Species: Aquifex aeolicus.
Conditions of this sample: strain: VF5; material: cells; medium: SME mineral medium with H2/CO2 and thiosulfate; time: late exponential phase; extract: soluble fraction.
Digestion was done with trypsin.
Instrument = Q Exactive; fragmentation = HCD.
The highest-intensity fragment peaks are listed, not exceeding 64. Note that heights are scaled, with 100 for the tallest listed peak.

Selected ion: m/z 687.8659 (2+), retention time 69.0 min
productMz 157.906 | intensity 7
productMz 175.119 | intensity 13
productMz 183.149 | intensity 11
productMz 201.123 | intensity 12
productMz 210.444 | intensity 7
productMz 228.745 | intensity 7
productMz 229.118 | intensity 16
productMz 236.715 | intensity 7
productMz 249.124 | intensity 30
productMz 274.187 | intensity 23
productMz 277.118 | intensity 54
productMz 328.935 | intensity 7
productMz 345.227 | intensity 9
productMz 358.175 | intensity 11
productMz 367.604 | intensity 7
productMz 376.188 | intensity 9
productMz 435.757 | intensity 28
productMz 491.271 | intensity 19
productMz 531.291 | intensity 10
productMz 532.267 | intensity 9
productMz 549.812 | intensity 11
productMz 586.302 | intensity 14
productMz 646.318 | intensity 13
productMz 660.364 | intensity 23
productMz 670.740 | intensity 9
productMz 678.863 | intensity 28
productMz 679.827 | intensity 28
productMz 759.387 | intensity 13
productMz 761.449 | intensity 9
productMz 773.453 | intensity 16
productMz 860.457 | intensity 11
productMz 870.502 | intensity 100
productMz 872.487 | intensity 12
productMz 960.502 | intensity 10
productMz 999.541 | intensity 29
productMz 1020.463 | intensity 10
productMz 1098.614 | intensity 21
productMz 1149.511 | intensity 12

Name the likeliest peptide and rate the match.
EFVEPIKEEVR
Posterior probability: 0.99

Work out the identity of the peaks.
175.119: y1
274.187: y2
532.267: y4
660.364: y5
773.453: y6
870.502: y7
435.757: y7^2
999.541: y8
1098.614: y9
549.812: y9^2
277.118: b2
376.188: b3
491.271: y8-H2O^2
358.175: b3-H2O
249.124: a2
678.863: parent-H2O^2
201.123: internal VE-CO
229.118: internal VE

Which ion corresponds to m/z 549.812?
The ion y9^2 gives the peak at m/z 549.812; it corresponds to the last 9 residues (VEPIKEEVR), charge 2+.

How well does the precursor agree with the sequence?
m/z (calc) = 687.8668; error = -1.3 ppm.

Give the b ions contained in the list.
b2 and b3.

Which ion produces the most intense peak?
The signal at m/z 870.502 is annotated y7: the last 7 residues (PIKEEVR), charge 1+.